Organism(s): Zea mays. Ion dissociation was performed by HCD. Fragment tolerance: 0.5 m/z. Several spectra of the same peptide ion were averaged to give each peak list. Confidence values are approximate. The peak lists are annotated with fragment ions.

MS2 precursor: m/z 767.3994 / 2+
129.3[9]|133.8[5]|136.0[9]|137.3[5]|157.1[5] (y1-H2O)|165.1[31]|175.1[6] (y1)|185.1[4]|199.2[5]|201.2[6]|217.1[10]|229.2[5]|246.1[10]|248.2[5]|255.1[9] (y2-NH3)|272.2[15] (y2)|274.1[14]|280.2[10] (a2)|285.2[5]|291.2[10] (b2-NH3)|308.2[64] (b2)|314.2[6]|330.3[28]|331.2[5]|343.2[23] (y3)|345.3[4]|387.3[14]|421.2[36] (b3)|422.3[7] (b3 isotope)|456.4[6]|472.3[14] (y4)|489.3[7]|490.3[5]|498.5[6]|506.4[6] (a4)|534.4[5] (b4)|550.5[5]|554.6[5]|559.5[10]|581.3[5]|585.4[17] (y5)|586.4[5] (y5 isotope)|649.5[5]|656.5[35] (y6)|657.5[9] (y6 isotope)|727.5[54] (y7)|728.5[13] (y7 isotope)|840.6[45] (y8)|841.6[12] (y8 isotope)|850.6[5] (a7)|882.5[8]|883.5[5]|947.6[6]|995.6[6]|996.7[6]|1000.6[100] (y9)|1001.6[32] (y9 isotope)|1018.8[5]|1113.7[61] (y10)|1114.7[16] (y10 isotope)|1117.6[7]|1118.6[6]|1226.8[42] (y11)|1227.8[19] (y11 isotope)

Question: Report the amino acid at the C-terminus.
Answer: Arginine, symbol R.

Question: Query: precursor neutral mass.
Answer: A neutral mass of 1532.784 Da follows from (m/z − 1.00728) × 2.

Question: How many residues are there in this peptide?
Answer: The peptide has 13 residues.

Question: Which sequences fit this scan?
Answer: FC(cam)LLC(cam)LAALEAPR (confidence 0.99)

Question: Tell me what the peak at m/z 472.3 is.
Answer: The ion observed at m/z 472.3 is y4. It represents the last 4 residues (EAPR), charge 1+.